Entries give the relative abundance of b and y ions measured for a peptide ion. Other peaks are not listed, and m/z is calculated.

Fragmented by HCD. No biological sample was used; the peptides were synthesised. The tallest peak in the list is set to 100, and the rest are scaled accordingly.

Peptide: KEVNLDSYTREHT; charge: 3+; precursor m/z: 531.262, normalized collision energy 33
(1121.52 11) "y9"
(1008.44 68) "y8"
(893.41 75) "y7"
(806.38 36) "y6"
(786.40 14) "b7"
(736.86 18) "b12^2"
(732.34 54) "y12^2"
(699.37 36) "b6"
(668.33 86) "b11^2"
(667.82 68) "y11^2"
(643.32 79) "y5"
(618.29 54) "y10^2"
(603.81 11) "b10^2"
(584.34 25) "b5"
(561.26 29) "y9^2"
(542.27 32) "y4"
(504.72 29) "y8^2"
(471.26 39) "b4"
(447.21 100) "y7^2"
(403.69 18) "y6^2"
(386.17 11) "y3"
(357.21 36) "b3"
(350.19 7) "b6^2"
(322.16 11) "y5^2"
(258.14 32) "b2"
(257.12 43) "y2"
(120.07 82) "y1"

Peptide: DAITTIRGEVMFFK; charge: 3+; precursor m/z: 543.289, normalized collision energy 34
(857.42 2) "y7"
(721.40 39) "y12^2"
(671.36 2) "y5"
(664.86 100) "y11^2"
(615.33 4) "b6"
(614.33 26) "y10^2"
(572.29 3) "y4"
(563.81 6) "y9^2"
(507.27 2) "y8^2"
(441.25 7) "y3"
(401.20 1) "b4"
(300.16 5) "b3"
(294.18 21) "y2"
(187.07 22) "b2"
(147.11 19) "y1"

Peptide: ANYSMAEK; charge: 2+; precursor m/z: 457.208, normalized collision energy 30
(842.37 17) "y7"
(728.33 100) "y6"
(565.27 76) "y5"
(478.23 50) "y4"
(364.67 2) "y6^2"
(347.19 35) "y3"
(276.16 19) "y2"
(186.09 56) "b2"
(147.11 22) "y1"

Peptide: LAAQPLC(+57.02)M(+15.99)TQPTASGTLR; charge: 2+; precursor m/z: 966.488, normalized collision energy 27
(1548.75 43) "y14"
(1451.70 3) "y13"
(1338.61 12) "y12"
(1178.58 7) "y11"
(1130.53 6) "b10"
(1031.55 10) "y10"
(1002.47 2) "b9"
(930.50 8) "y9"
(901.43 3) "b8"
(874.43 5) "y16^2"
(838.91 9) "y15^2"
(802.44 47) "y8"
(774.88 100) "y14^2"
(754.39 3) "b7"
(705.39 1) "y7"
(669.81 5) "y12^2"
(604.34 5) "y6"
(594.36 4) "b6"
(533.30 7) "y5"
(481.28 2) "b5"
(446.27 5) "y4"
(384.22 16) "b4"
(288.20 2) "y2"
(256.17 8) "b3"
(185.13 14) "b2"
(175.12 4) "y1"